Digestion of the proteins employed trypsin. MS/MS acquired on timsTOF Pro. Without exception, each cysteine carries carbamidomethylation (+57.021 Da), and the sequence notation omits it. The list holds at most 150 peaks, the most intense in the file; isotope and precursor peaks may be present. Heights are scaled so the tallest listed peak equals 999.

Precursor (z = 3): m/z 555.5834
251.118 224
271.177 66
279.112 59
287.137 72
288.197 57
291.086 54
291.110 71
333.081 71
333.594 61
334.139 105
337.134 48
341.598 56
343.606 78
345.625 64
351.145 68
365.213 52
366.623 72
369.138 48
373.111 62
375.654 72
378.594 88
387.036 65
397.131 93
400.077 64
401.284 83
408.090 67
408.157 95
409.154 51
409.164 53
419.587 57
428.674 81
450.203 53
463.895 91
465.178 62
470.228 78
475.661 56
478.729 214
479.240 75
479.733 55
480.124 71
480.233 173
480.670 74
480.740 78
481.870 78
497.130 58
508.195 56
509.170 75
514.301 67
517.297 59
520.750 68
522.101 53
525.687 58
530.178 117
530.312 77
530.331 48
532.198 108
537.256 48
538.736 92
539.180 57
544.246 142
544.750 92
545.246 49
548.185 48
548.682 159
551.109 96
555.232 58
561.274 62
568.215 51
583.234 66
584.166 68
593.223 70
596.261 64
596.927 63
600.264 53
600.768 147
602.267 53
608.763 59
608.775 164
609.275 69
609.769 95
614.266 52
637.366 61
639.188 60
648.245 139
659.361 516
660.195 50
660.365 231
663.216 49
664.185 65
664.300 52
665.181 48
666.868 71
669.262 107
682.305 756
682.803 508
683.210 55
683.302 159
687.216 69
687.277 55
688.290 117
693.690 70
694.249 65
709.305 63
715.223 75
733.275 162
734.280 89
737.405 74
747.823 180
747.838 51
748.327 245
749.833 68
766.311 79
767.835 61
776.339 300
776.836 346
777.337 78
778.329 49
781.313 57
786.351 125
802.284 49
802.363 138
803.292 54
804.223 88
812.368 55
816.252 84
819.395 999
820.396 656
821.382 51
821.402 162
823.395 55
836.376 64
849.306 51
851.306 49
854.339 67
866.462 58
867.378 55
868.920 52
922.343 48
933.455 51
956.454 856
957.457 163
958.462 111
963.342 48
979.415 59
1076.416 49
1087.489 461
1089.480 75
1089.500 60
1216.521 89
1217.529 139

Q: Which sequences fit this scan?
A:
1) LGMFEMHCEELIR, probability 99%

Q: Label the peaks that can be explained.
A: 288.197 is y2, 401.284 is y3, 530.331 is y4, 659.361 is y5, 819.395 is y6, 956.454 is y7, 478.729 is y7^2, 1087.489 is y8, 544.246 is y8^2, 1216.521 is y9, 608.775 is y9^2, 682.305 is y10^2, 747.823 is y11^2, 776.339 is y12^2, 709.305 is b6, 568.215 is b9^2, 271.177 is y2-NH3, 802.363 is y6-NH3, 600.264 is y9-NH3^2, 767.835 is y12-NH3^2, 251.118 is int. MF-CO, 279.112 is int. MF, 408.157 is int. MFE, 465.178 is int. GMFE, 409.164 is int. MFE isotope, 544.750 is y8^2 isotope, 609.275 is y9^2 isotope, 660.365 is y5 isotope, 682.803 is y10^2 isotope, 683.302 is y10^2 2nd isotope, 748.327 is y11^2 isotope, 776.836 is y12^2 isotope, 777.337 is y12^2 2nd isotope, 820.396 is y6 isotope, 821.402 is y6 2nd isotope, 957.457 is y7 isotope, 958.462 is y7 2nd isotope

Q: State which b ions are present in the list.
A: b6 and b9.

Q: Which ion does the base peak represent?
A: Ion: y6. m/z: 819.395. Corresponds to the last 6 residues (CEELIR), charge 1+.

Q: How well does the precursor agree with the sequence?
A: m/z calculated: 555.5913. Resulting error: -14.2 ppm.

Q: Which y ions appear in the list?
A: y2, y3, y4, y5, y6, y7, y8, y9, y10, y11 and y12.